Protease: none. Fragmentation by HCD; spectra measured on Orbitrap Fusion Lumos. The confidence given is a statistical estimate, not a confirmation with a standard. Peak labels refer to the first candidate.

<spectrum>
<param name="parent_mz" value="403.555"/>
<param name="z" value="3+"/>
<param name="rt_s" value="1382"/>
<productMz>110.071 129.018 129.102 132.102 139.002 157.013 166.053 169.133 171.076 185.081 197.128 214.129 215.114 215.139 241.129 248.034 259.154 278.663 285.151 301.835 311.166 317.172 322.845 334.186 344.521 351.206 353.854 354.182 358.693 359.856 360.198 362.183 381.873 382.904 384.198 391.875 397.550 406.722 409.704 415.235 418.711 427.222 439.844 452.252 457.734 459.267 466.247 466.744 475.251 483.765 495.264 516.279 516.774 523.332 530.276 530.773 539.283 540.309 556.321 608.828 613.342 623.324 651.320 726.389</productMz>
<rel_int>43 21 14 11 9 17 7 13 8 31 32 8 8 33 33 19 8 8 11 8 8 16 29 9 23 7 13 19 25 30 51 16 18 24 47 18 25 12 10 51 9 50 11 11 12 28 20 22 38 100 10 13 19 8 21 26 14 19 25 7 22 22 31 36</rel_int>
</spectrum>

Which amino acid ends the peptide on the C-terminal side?
Leucine or isoleucine, written L/I.

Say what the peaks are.
y1 = 132.102; y5++ = 351.206; y6++ = 415.235; y7++ = 483.765; y7+++ = 322.845; y8++ = 540.309; b7++ = 475.251; b8++ = 539.283; y6-NH3++ = 406.722; b3-H2O = 362.183; b7-H2O++ = 466.247; b8-H2O++ = 530.276; b8-NH3++ = 530.773; a2 = 215.139; p-H2O+++ = 397.550; Imm-H = 110.071

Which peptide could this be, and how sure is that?
ELHQRREQL
How sure: 0.99
Runners-up: none in contention